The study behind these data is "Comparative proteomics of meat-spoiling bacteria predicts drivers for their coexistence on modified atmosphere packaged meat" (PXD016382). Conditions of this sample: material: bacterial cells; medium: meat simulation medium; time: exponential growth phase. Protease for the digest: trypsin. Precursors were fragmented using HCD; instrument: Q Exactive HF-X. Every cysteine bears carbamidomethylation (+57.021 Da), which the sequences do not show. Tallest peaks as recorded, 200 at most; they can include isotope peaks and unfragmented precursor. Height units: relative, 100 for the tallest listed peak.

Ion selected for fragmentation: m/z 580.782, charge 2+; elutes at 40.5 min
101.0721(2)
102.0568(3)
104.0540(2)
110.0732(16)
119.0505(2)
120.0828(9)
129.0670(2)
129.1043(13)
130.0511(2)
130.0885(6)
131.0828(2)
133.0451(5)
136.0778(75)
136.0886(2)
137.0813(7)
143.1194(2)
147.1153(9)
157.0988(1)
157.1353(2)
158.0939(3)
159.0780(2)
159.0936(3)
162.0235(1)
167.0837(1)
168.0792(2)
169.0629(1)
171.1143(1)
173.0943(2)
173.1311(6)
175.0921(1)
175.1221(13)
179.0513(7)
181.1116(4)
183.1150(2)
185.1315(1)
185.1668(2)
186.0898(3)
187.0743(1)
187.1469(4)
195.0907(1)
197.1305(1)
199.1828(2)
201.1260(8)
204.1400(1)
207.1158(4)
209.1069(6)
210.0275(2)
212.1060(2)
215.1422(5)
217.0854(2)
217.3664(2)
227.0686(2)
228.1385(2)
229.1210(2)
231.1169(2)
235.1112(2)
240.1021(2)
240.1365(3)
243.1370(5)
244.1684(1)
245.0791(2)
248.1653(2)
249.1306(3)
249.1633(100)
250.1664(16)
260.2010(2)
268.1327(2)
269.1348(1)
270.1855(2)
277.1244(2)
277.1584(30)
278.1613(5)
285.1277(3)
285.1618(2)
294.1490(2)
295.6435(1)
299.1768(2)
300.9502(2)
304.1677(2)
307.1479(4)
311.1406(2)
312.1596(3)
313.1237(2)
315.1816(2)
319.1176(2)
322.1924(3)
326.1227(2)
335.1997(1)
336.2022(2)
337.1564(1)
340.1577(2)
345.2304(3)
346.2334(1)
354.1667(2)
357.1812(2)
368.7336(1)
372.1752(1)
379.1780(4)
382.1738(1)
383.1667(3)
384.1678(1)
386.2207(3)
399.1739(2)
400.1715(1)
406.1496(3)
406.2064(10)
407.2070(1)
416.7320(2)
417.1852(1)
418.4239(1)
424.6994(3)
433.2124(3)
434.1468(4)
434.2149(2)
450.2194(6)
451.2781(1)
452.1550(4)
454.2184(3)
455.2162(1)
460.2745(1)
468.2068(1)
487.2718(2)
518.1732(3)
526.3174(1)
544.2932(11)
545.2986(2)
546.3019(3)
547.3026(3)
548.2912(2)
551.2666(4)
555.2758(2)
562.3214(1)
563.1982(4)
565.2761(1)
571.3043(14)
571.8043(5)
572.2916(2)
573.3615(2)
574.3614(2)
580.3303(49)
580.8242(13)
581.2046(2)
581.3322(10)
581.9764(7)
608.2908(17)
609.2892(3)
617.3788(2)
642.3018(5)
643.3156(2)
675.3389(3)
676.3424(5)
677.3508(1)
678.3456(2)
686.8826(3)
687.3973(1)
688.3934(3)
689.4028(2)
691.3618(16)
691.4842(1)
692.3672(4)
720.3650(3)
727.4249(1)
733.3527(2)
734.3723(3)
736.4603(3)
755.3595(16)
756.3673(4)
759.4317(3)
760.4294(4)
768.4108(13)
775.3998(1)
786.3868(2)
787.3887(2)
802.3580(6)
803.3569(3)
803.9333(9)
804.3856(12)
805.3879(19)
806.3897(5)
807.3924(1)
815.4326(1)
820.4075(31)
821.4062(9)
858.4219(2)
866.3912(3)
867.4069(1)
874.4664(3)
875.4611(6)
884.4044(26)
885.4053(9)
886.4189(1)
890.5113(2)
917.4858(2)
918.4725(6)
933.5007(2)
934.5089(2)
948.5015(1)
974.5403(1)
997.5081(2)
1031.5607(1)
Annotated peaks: y1+ +R 175.1221 | y3+ +GM[+15.9949] 379.1780 | y4+ +A 450.2194 | y5+ +T 551.2666 | y6+ +G 608.2908 | y7+ +F 755.3595 | y8+ +E 884.4044 | b2+ +YI 277.1584 | b3+ +E 406.2064 | y1-NH3+ 158.0939 | y3-CH4SO+ 315.1816 | y4-CH4SO+ 386.2207 | y5-CH4SO+ 487.2718 | y6-CH4SO+ 544.2932 | y6-H2O++ 295.6435 | y7-CH4SO+ 691.3618 | y8-CH4SO+ 820.4075 | y8-H2O+ 866.3912 | a2+ 249.1633 | internal AG-CO 101.0721 | internal AG 129.0670 | internal GT-CO 131.0828 | internal GT 159.0780 | internal TA 173.0943 | internal IE-CO 215.1422 | internal IE 243.1370 | internal EF 277.1244 | imm E 102.0568 | imm M 104.0540 | imm F 120.0828 | imm Y 136.0778 | imm Y M+1 137.0813 | a2+ M+1 250.1664 | b2+ M+1 278.1613 | b3+ M+1 407.2070 | y6-CH4SO+ M+1 545.2986 | y6+ M+1 609.2892 | y7-CH4SO+ M+1 692.3672 | y7+ M+1 756.3673 | y8-CH4SO+ M+1 821.4062 | y8+ M+1 885.4053
ID: YIEFGTAGM[+15.9949]R 0.99
Mods: oxidation on M9 | Formula: C51H77N13O16S | Matched intensity: 47% | Bonds covered: 7 of 9 | Measured neutral mass: 1159.549 Da | Residues whose order the peaks leave open: Y1-I2, G8-M9